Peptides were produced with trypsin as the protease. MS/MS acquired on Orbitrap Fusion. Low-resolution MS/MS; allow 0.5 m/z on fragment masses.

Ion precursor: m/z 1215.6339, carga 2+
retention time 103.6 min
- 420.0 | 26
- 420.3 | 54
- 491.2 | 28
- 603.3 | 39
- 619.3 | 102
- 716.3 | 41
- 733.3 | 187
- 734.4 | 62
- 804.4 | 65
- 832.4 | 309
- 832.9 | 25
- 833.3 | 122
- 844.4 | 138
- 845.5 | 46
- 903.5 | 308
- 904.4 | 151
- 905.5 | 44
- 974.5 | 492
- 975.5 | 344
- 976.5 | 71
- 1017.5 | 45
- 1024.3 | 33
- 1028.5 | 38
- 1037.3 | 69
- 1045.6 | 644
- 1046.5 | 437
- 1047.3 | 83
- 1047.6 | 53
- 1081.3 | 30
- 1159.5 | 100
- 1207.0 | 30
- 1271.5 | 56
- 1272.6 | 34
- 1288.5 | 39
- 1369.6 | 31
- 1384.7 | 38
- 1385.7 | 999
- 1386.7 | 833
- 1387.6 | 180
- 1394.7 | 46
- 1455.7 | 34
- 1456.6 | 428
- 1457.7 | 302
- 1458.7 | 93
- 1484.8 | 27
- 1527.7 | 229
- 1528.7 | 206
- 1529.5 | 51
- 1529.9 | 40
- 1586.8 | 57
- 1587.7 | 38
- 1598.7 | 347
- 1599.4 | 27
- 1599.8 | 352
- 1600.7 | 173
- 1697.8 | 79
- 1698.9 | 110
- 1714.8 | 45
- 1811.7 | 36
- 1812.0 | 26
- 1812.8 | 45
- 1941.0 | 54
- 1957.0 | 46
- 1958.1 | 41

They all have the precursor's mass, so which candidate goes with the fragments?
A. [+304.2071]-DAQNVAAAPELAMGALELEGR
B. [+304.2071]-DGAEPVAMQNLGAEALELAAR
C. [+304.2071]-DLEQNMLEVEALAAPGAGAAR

The answer is A. b and y ions with a match: 25 for A, 1 for B and 2 for C.

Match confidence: high
Explained peaks: 420.3 [b1] | 491.2 [b2] | 603.3 [y5] | 619.3 [b3] | 733.3 [b4] | 734.4 [b4+i] | 804.4 [a5] | 832.4 [b5] | 844.4 [y8] | 845.5 [y8+i] | 903.5 [b6] | 904.4 [b6+i] | 974.5 [b7] | 1017.5 [a8] | 1045.6 [b8] | 1046.5 [y10] | 1159.5 [y11] | 1288.5 [y12] | 1384.7 [b11] | 1385.7 [y13] | 1386.7 [y13+i] | 1455.7 [b12] | 1456.6 [y14] | 1457.7 [y14+i] | 1527.7 [y15] | 1528.7 [y15+i] | 1586.8 [b13] | 1587.7 [b13+i] | 1598.7 [y16] | 1714.8 [b15] | 1957.0 [b17] | 1958.1 [b17+i]